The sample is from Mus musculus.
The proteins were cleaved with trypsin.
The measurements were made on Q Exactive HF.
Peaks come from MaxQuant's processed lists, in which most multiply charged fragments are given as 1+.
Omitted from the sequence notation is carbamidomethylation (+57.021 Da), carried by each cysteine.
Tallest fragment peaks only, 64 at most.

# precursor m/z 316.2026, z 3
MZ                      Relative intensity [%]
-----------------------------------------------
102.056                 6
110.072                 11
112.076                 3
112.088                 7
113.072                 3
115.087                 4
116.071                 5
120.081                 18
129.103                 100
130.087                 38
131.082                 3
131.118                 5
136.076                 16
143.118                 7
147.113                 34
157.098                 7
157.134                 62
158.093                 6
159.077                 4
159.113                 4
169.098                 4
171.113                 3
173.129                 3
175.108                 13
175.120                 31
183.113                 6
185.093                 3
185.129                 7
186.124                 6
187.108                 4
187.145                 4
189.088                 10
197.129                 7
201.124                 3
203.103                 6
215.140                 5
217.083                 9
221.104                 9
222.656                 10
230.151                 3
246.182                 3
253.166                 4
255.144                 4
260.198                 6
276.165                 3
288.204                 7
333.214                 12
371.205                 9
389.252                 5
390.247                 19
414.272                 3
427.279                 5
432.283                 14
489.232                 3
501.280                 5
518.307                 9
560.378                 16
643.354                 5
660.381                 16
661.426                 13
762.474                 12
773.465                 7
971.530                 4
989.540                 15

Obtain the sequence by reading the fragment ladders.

The precursor at m/z 316.2026 with charge 3+ has a neutral mass of 945.586 Da.

Here is the y series, read from the C-terminus and starting from water plus a proton (19.018):
y1 147.113: +128.095 = K
y2 246.182: +99.069 = V
y3 333.214: +87.032 = S
y4 432.283: +99.069 = V
y5 560.378: +128.095 = K
y6 661.426: +101.048 = T
y7 762.474: +101.048 = T
From the end of the y ladder to the whole peptide (MH+): 184.12 = a gap that may be A + L/I (this step gives no order)

These singly charged ions give only part of the sequence: (184.12 Da)TTKVSVK.

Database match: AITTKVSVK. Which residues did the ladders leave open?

Gap 184.12 -> AI (184.121)
Whole peptide: calculated 945.586 Da, measured 945.586.

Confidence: 0.99
Annotated peaks: {"129.103": "y(1)-H2O+", "130.087": "y(1)-NH3+", "147.113": "y(1)+", "157.134": "a(2)+", "185.129": "b(2)+", "246.182": "y(2)+", "333.214": "y(3)+", "414.272": "y(4)-H2O+", "432.283": "y(4)+", "560.378": "y(5)+", "661.426": "y(6)+", "762.474": "y(7)+"}